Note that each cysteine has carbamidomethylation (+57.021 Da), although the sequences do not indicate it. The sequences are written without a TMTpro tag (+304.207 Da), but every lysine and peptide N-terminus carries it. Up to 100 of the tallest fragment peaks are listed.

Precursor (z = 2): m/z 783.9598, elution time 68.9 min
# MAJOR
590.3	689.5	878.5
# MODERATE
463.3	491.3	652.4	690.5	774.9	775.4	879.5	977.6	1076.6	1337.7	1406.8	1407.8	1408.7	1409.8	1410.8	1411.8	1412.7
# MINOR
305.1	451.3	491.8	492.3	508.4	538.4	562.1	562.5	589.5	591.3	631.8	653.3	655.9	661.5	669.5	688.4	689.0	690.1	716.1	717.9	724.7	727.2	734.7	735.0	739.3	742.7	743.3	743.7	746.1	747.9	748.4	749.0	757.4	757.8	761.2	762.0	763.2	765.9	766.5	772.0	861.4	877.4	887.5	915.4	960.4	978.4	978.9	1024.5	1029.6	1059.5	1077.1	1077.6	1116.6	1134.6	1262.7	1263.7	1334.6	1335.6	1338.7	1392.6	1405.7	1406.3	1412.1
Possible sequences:
#1 WVVPENSK	99%
Elemental formula: C60[13C]14H117N13[15N]4O19; Theoretical neutral mass: 1565.9063 Da; Cleavages seen: 6 of 7; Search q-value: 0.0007; Source protein: RelA/SpoT domain protein (KY5_6240, A0A291QI73); Position in protein: 4-11; Organism: Streptomyces formicae; Measured neutral mass: 1565.905 Da; Stretches of unproven order: P4-E5
Peak labels: {"451.3": "y1+", "463.3": "a1+", "491.3": "b1+", "538.4": "y2+", "562.5": "a2+", "590.3": "b2+", "591.3": "b2+ M+1", "652.4": "y3+", "653.3": "y3+ M+1", "661.5": "a3+", "689.5": "b3+", "774.9": "precursor-H2O++", "878.5": "y5+", "879.5": "y5+ M+1", "915.4": "b5+", "977.6": "y6+", "978.4": "y6+ M+1", "1076.6": "y7+", "1116.6": "b7+"}

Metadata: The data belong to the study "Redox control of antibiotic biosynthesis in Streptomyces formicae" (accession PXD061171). Taxonomy: Streptomyces formicae. Experimental condition: material: whole-cell biomass; medium: SFM agar; time: 5 days growth. Protein digestion was performed with trypsin. Mass spectrometer Orbitrap Eclipse, fragmentation CID. The fragment scans are low resolution (about ±0.5 m/z).